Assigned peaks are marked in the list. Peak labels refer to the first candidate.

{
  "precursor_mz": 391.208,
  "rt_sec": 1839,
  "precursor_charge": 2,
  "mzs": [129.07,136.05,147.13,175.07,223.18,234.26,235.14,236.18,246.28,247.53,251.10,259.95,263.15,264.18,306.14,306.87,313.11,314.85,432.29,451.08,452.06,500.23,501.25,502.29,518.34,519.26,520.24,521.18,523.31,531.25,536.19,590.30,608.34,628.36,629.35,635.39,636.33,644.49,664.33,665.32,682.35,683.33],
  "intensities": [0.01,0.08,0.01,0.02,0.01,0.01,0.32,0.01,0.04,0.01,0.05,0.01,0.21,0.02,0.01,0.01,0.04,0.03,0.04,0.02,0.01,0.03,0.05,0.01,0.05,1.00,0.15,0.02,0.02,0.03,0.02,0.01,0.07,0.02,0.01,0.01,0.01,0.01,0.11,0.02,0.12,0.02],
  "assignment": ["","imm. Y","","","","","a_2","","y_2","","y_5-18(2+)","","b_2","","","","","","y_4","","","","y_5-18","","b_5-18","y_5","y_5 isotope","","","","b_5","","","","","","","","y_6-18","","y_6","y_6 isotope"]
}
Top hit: VYSGEVK - 0.98
Mods: none | Elemental formula: C35H56N8O12 | Calculated monoisotopic mass: 780.4018 Da | Explained intensity: 81% | Backbone bonds with an ion: 4 of 6 | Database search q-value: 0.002 | Organism: Bdellovibrio bacteriovorus | Precursor neutral mass: 780.401 Da | Order taken from the database: G4-E5, V6-K7

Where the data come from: Sample details: organism: Bdellovibrio bacteriovorus; material: cells; extract: sucrose gradient top fraction (soluble cytosolic proteins); method: LTQ Orbitrap Velos, CID, 120 min stepped gradient. Protease: trypsin. Note that fragmentation was by CID. Fragment masses are of low resolution, good to about 0.5 m/z.